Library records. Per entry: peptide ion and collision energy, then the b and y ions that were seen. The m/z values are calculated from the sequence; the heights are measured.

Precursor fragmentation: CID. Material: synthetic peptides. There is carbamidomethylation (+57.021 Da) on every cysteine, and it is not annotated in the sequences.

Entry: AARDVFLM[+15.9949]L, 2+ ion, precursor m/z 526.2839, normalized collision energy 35
279.137 190 y2
299.183 10 b3
387.219 30 b7(2+)
392.221 100 y3
460.737 999 b8(2+)
513.278 90 b5
539.290 60 y4
660.346 110 b6
773.430 320 b7
920.466 50 b8

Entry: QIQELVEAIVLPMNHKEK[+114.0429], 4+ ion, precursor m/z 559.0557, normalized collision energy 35
261.156 10 y1
370.862 10 y8(3+)
403.885 10 y9(3+)
441.580 70 y10(3+)
450.721 10 y6(2+)
465.259 80 y11(3+)
499.251 290 b4
508.273 90 y12(3+)
518.293 30 y3
541.296 170 y13(3+)
578.991 20 y14(3+)
605.324 999 y9(2+)
612.335 100 b5
615.341 10 b16(3+)
622.005 90 y15(3+)
655.352 20 y4
658.356 20 b17(3+)
661.866 490 y10(2+)
664.691 40 y16(3+)
697.385 160 y11(2+)
702.386 30 y17(3+)
711.404 100 b6
761.906 250 y12(2+)
769.395 10 y5
811.440 30 y13(2+)
840.446 70 b7
900.436 10 y6
911.483 130 b8
1024.567 10 b9

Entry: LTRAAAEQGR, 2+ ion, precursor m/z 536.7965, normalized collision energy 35
175.119 60 y1
215.139 30 b2
232.140 30 y2
280.643 999 y5(2+)
357.201 20 b7(2+)
360.199 619 y3
371.240 190 b3
421.230 70 b8(2+)
429.731 100 y8(2+)
442.277 60 b4
449.741 30 b9(2+)
480.254 130 y9(2+)
489.242 90 y4
513.314 120 b5
560.279 240 y5
584.352 190 b6
631.316 310 y6
702.353 649 y7
713.394 799 b7
841.453 260 b8
898.474 190 b9

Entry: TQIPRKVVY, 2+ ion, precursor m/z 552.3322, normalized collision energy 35
182.081 40 y1
230.114 719 b2
281.150 100 y2
343.198 200 b3
381.237 30 y6(2+)
412.261 190 b7(2+)
437.779 180 y7(2+)
461.795 380 b8(2+)
501.808 30 y8(2+)
508.313 20 y4
596.352 20 b5
664.414 20 y5
724.446 90 b6
761.467 999 y6
823.515 240 b7
874.551 380 y7
922.583 50 b8

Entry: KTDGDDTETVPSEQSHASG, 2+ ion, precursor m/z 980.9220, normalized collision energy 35
345.177 10 b3
371.167 10 y4
458.199 20 y5
517.225 30 b5
586.258 20 y6
614.776 10 y12(2+)
632.252 70 b6
715.301 20 y7
733.300 10 b7
802.333 20 y8
862.342 60 b8
864.371 90 b16(2+)
899.385 999 y9
899.890 350 b17(2+)
916.874 30 y18(2+)
943.406 60 b18(2+)
963.390 60 b9
998.454 60 y10
1062.459 679 b10
1099.501 60 y11
1228.544 20 y12
1329.592 80 y13
1375.586 30 b13
1444.619 40 y14
1503.645 30 b14
1590.677 20 b15
1616.667 40 y16

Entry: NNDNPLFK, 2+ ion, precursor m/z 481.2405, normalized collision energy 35
147.113 140 y1
229.093 360 b2
294.181 380 y2
309.684 50 y5(2+)
344.120 120 b3
407.265 50 y3
424.219 370 y7(2+)
458.163 150 b4
504.318 360 y4
555.216 20 b5
618.361 350 y5
668.300 90 b6
733.388 999 y6
815.368 190 b7
847.431 60 y7

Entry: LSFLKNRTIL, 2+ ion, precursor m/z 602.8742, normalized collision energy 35
201.123 50 b2
245.186 30 y2
346.234 20 y3
348.192 270 b3
352.211 10 b6(2+)
372.740 120 y6(2+)
429.282 170 y7(2+)
430.261 110 b7(2+)
461.276 160 b4
480.785 330 b8(2+)
502.335 659 y4
537.327 839 b9(2+)
546.332 999 y9(2+)
589.371 60 b5
616.378 719 y5
703.414 60 b6
744.473 679 y6
857.557 280 y7
859.515 110 b7
960.562 150 b8
1004.625 80 y8
1073.647 30 b9
1091.657 20 y9

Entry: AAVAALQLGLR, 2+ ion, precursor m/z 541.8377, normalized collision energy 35
175.119 350 y1
242.150 370 b3
288.203 529 y2
293.687 20 y5(2+)
313.187 280 b4
345.224 999 y3
350.229 10 y6(2+)
384.224 430 b5
385.748 90 y7(2+)
421.266 130 y8(2+)
458.309 599 y4
470.801 599 y9(2+)
497.308 769 b6
506.319 190 y10(2+)
586.367 779 y5
625.367 380 b7
699.451 719 y6
738.451 929 b8
770.488 599 y7
795.472 509 b9
841.525 519 y8
908.556 260 b10
940.594 60 y9

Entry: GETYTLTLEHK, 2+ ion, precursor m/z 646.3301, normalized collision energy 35
187.071 20 b2
284.172 120 y2
288.119 120 b3
413.214 110 y3
421.243 40 y7(2+)
451.182 20 b4
502.774 240 y8(2+)
526.298 250 y4
552.230 60 b5
553.298 999 y9(2+)
617.819 40 y10(2+)
627.346 619 y5
665.314 60 b6
740.430 569 y6
766.362 40 b7
841.478 909 y7
879.446 30 b8
1004.541 400 y8
1008.488 40 b9
1105.589 180 y9
1145.547 150 b10

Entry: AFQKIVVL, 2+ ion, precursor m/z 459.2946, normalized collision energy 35
132.102 60 y1
219.113 240 b2
231.170 430 y2
330.239 60 y3
344.213 20 b6(2+)
347.171 90 b3
350.242 120 y6(2+)
393.747 410 b7(2+)
423.776 40 y7(2+)
443.323 50 y4
475.266 20 b4
571.418 170 y5
588.350 100 b5
687.419 689 b6
699.476 609 y6
786.487 999 b7

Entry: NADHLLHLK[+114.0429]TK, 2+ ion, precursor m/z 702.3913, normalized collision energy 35
248.160 60 y2
301.114 10 b3
370.724 10 y5(2+)
401.204 10 b7(2+)
427.266 20 y6(2+)
438.173 100 b4
457.746 60 b8(2+)
483.808 20 y7(2+)
490.298 220 y3
551.257 340 b5
552.338 999 y8(2+)
578.815 170 b9(2+)
603.382 400 y4
609.851 320 y9(2+)
629.339 230 b10(2+)
645.370 310 y10(2+)
664.341 430 b6
740.441 529 y5
801.400 200 b7
853.525 559 y6
914.484 260 b8
966.609 230 y7
1103.668 60 y8
1156.622 140 b9
1218.695 30 y9
1257.670 30 b10

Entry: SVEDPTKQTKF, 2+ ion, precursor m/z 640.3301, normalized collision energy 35
187.108 130 b2
294.181 100 y2
316.150 100 b3
376.719 20 y6(2+)
395.229 90 y3
425.245 370 y7(2+)
431.177 300 b4
443.219 20 b8(2+)
482.759 290 y8(2+)
493.743 30 b9(2+)
523.287 110 y4
528.230 20 b5
547.280 509 y9(2+)
557.791 210 b10(2+)
596.814 70 y10(2+)
629.278 60 b6
651.382 50 y5
752.430 50 y6
757.373 90 b7
849.483 999 y7
885.431 290 b8
964.510 270 y8
986.479 829 b9
1093.552 190 y9
1114.574 40 b10

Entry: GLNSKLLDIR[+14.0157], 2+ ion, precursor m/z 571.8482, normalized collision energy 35
189.135 60 y1
285.156 40 b3
302.219 999 y2
372.188 30 b4
417.246 30 y3
477.785 10 b9(2+)
486.795 50 y8(2+)
500.283 40 b5
530.330 50 y4
543.338 60 y9(2+)
613.367 40 b6
643.414 110 y5
726.451 40 b7
771.509 20 y6
841.478 959 b8
858.541 30 y7
954.562 10 b9
972.584 10 y8